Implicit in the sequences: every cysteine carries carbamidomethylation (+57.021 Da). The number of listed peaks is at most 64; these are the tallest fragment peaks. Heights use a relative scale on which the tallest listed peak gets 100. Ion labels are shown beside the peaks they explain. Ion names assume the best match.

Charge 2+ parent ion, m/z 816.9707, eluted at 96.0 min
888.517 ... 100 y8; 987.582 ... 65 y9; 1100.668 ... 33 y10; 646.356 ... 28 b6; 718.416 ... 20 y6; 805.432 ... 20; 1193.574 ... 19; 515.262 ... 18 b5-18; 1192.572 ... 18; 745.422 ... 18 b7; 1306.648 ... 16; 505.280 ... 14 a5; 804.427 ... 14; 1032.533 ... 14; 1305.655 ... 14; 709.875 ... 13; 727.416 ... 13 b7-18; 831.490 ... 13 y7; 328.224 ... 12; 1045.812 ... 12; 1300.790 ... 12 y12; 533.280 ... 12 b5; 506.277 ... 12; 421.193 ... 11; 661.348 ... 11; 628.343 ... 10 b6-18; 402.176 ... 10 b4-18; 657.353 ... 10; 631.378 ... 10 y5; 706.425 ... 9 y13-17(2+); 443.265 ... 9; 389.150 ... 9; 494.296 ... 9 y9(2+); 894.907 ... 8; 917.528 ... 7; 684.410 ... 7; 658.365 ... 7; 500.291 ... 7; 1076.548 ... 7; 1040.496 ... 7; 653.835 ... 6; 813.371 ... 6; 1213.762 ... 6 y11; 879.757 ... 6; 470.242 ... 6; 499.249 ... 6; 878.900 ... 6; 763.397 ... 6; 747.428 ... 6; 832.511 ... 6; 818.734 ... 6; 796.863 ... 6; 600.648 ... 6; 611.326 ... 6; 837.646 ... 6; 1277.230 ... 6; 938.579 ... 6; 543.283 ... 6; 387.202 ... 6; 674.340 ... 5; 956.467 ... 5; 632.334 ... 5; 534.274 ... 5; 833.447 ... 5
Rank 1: GFQSLLVGLSTEILR (very high)
Mods: none
Precursor error: +1.3 ppm
Intensity explained: 50%
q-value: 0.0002
Residues whose order the peaks leave open: G1-Q3, T11-R15

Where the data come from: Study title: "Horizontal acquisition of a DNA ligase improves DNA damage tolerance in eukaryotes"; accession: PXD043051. This one is from Adineta vaga. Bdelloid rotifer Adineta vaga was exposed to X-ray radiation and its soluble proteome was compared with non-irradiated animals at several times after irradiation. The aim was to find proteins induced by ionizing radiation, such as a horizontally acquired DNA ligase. Sample details: material: whole animal soluble protein extract. The sample was digested using trypsin. The instrument in this experiment was timsTOF Pro.